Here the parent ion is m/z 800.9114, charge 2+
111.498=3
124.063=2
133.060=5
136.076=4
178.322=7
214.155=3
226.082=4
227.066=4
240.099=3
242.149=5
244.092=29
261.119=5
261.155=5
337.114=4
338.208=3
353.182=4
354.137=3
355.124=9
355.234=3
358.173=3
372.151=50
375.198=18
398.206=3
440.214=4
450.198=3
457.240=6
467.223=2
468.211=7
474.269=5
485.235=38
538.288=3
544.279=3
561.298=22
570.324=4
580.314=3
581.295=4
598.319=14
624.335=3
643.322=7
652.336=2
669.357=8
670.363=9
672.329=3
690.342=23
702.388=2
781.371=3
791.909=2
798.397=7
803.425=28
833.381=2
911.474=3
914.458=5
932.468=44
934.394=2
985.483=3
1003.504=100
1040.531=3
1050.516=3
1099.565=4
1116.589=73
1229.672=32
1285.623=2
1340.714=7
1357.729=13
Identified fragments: 214.155 internal QL-CO | 226.082 b2-H2O | 227.066 b2-NH3 | 242.149 internal QL | 244.092 b2 | 261.155 y3 | 354.137 b3-H2O | 355.124 b3-NH3 | 355.234 internal QLL | 358.173 y4-NH3 | 372.151 b3 | 375.198 y4 | 457.240 y5-NH3 | 467.223 b4-H2O | 468.211 b4-NH3 | 474.269 y5 | 485.235 b4 | 561.298 y6 | 570.324 a5 | 580.314 b5-H2O | 581.295 b5-NH3 | 598.319 b5 | 669.357 b6 | 670.363 y13-H2O^2 | 672.329 y7-H2O | 690.342 y7 | 781.371 b7-NH3 | 791.909 prec-H2O^2 | 798.397 b7 | 803.425 y8 | 911.474 b8 | 914.458 y9-H2O | 932.468 y9 | 1003.504 y10 | 1040.531 b9 | 1099.565 y11-NH3 | 1116.589 y11 | 1229.672 y12 | 1340.714 y13-NH3 | 1357.729 y13
Peptide: DQQLLAEIESVNGGK
Est. probability: 99%
Chemical formula: C67H113N19O26 | Error: -1.4 ppm | Backbone bonds with an ion: 11 of 14 | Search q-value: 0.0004 | Residues whose order the peaks leave open: D1-Q2, G13-K15

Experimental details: Species listed for the study: Yarrowia lipolytica and Rhodotorula toruloides. Sample conditions: strain: IFO0880; material: cells; method: label-free data-dependent acquisition, Orbitrap Fusion Lumos. Proteins were digested with trypsin. Peptides were fragmented with HCD.